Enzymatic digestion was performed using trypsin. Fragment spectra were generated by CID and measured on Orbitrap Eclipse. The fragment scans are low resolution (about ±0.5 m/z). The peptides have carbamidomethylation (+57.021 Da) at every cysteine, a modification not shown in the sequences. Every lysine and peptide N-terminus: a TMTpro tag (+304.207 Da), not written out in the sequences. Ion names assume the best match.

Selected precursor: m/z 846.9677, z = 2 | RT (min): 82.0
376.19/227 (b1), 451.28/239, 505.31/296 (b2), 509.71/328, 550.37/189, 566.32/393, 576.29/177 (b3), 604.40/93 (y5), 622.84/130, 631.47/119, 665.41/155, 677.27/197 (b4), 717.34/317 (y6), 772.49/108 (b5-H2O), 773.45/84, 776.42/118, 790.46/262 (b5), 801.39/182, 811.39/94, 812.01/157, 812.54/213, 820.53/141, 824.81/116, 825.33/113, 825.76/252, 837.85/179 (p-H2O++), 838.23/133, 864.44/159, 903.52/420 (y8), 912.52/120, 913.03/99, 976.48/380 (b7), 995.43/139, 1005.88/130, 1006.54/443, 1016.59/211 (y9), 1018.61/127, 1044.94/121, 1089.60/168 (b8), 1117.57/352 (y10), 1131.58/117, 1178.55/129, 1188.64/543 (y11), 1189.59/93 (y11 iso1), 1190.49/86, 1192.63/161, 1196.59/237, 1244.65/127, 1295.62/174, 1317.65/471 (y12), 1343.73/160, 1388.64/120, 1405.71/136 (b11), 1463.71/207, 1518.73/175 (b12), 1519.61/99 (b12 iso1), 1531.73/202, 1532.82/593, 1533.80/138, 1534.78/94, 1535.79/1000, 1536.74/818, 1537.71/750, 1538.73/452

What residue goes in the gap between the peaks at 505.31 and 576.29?
gap=70.98; residue=alanine (A); residue mass=71.04

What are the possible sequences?
  AEATLGEICGVLR (secure)